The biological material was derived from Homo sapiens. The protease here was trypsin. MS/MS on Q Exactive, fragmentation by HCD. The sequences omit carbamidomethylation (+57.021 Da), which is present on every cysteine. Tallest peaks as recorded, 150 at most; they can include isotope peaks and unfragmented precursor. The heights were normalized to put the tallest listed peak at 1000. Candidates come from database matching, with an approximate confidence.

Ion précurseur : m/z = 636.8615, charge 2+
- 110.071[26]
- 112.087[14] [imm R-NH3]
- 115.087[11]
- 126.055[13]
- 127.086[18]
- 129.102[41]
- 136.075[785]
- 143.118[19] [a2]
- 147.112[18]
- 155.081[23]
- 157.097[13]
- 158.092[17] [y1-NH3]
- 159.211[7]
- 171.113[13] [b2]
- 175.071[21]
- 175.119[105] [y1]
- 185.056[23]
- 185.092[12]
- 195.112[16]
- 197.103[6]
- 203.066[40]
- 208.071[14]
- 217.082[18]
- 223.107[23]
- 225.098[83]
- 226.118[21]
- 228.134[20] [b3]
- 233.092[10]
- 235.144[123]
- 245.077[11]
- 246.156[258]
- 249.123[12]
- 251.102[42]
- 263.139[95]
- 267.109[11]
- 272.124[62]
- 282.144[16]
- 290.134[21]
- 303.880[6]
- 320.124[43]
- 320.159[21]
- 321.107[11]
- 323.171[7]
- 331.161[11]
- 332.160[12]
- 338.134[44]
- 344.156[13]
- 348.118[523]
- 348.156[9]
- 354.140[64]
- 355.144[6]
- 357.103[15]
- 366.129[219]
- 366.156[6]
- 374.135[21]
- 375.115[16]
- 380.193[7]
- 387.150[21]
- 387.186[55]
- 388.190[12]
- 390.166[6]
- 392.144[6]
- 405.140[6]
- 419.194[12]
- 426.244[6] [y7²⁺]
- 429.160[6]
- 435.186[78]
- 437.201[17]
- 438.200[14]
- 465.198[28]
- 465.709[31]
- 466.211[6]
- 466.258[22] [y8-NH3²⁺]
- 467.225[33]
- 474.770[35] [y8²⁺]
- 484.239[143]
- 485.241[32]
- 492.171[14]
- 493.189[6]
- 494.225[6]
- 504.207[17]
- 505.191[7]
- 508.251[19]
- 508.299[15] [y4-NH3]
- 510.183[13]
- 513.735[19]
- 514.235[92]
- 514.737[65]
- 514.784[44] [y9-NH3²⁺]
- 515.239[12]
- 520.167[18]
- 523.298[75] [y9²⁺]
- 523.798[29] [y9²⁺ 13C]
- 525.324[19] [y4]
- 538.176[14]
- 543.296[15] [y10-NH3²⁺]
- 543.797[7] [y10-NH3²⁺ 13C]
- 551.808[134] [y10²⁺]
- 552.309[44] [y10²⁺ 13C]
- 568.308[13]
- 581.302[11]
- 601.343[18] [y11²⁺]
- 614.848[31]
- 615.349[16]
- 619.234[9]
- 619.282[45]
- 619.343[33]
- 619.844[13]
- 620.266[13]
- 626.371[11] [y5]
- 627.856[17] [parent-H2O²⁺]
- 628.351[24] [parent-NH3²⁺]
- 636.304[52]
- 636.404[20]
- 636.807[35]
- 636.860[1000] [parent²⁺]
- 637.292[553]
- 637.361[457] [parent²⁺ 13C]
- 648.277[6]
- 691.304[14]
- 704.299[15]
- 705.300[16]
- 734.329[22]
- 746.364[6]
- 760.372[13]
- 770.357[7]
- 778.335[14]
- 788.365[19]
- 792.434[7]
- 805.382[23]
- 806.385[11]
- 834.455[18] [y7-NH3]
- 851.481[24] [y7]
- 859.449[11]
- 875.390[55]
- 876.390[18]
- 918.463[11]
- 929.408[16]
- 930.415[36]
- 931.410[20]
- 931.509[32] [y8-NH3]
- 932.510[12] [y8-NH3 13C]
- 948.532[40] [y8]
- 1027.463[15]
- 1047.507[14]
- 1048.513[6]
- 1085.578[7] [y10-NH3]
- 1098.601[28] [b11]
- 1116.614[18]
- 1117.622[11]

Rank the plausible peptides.
1. AVGPPPQTPPRR (0.99)

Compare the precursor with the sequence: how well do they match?
Referenced to the computed m/z of 636.8622, the error is -1.1 ppm.

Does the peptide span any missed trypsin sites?
Missed sites: 1, after R11.